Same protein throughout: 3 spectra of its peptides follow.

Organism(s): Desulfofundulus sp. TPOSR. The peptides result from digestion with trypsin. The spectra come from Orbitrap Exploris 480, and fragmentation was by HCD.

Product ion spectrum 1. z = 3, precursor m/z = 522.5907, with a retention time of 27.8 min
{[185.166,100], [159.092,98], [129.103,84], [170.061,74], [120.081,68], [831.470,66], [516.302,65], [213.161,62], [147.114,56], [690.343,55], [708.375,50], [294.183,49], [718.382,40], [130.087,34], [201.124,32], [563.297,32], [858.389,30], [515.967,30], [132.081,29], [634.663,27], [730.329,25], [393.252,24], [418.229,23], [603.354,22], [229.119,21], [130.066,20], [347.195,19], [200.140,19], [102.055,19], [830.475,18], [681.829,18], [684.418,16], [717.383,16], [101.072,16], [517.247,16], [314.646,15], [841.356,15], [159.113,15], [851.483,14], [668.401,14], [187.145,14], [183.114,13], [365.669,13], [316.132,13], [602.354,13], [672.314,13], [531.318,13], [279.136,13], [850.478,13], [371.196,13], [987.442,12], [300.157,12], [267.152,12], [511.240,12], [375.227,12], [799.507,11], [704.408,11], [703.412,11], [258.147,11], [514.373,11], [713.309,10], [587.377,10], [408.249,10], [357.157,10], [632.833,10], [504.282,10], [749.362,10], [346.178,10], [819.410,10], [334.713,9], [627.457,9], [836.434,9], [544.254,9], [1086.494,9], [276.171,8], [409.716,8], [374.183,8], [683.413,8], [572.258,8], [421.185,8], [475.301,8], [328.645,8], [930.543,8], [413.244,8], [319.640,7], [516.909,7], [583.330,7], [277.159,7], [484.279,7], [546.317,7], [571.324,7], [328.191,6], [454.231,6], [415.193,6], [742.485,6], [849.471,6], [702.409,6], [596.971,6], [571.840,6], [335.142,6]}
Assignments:
y1	147.114
y2	294.183
y3	393.252
y5	708.375
y6	836.434
y10 2+	632.833
y11 2+	690.343
b4	572.258
b6	730.329
b6 2+	365.669
b7	858.389
y1-H2O	129.103
y1-NH3	130.087
y2-H2O	276.171
y2-NH3	277.159
y4-H2O	504.282
y5-NH3 2+	346.178
y6-NH3	819.410
y6-H2O 2+	409.716
y11-NH3 2+	681.829
b5-NH3 2+	328.645
b6-NH3	713.309
b6-NH3 2+	357.157
b7-NH3	841.356
b7-NH3 2+	421.185
imm Q	101.072
imm E	102.055
imm F	120.081
imm W	159.092
Rank 1: WDRNTGQWEVFK
How sure: almost certain
Likely also present: EVKDKIFDLVVEK (3+), giving b2 229.119, y3 375.227, y5 587.377, y6 702.409, y7 849.471

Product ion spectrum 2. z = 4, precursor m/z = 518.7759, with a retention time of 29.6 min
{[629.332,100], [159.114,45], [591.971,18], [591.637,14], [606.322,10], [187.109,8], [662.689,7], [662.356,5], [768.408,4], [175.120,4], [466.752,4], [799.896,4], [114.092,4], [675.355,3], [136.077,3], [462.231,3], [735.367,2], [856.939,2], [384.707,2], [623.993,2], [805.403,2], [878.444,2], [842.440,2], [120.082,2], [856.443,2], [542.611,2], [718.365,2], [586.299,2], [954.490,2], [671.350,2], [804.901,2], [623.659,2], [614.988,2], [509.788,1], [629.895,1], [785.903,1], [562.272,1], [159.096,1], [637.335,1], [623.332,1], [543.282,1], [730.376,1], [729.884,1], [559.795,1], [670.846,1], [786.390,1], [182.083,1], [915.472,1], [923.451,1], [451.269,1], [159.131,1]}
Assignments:
y1	175.120
y3	451.269
y5	671.350
y6	768.408
y6 2+	384.707
y7	954.490
y9 2+	606.322
y10 2+	670.846
y11 2+	735.367
y12 3+	542.611
y13 3+	591.637
y14 3+	629.332
y15 3+	662.356
b2	187.109
b12 2+	729.884
y12-NH3 2+	804.901
y13-NH3 2+	878.444
a2	159.114
imm F	120.082
imm Y	136.077
y13 3+ iso1	591.971
y15 3+ iso1	662.689
y12-NH3 2+ iso1	805.403
Rank 1: SVLFREETRWPGYYIR
How sure: almost certain

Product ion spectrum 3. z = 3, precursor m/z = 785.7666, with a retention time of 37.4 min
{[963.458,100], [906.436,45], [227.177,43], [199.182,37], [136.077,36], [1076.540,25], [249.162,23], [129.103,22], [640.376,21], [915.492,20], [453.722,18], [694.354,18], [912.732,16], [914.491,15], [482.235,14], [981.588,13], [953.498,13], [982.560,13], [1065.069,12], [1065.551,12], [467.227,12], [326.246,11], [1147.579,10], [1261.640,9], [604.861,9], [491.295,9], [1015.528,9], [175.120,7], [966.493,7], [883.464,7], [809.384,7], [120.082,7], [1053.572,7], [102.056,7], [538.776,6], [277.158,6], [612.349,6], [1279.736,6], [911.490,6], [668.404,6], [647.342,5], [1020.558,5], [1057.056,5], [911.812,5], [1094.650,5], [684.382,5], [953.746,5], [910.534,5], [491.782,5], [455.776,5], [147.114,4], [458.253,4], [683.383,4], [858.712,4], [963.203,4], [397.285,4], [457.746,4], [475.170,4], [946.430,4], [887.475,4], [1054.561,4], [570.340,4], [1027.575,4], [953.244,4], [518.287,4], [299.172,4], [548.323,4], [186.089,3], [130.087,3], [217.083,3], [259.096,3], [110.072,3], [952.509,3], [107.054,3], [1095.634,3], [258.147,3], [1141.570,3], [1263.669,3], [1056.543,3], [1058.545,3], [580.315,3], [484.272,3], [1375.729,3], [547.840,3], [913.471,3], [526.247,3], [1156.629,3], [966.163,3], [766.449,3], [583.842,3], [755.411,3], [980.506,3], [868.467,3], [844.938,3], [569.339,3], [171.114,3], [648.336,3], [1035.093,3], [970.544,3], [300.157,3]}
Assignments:
y1	175.120
y3	467.227
y4	580.315
y5	694.354
y6	809.384
y7	906.436
y7 2+	453.722
y8	963.458
y8 2+	482.235
y9	1076.540
y9 2+	538.776
y10	1147.579
y11	1261.640
y17 2+	915.492
y19 2+	1015.528
y20 2+	1065.069
b2	227.177
b3	326.246
b4	397.285
b7	668.404
b9	910.534
b9 2+	455.776
b10	981.588
b10 2+	491.295
b11	1094.650
b11 2+	547.840
b12 2+	604.861
b13	1279.736
b13 2+	640.376
y8-NH3	946.430
y9-H2O	1058.545
y20-NH3 2+	1056.543
a2	199.182
internal-VA	171.114
internal-NA	186.089
internal-IY-CO	249.162
internal-IY	277.158
internal-NAL	299.172
internal-VAE	300.157
imm E	102.056
imm Y	136.077
Rank 1: IIVAEAAKNALNALGPDNIYER
How sure: almost certain

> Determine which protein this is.
Adenylylsulfate reductase subunit A (SAMN02745219_03058, A0A1M6L506, Desulfofundulus thermosubterraneus).

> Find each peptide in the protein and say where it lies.
IIVAEAAKNALNALGPDNIYER (140-161), SVLFREETRWPGYYIR (574-589), WDRNTGQWEVFK (608-619).

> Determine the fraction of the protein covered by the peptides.
50 of 627 residues (8%).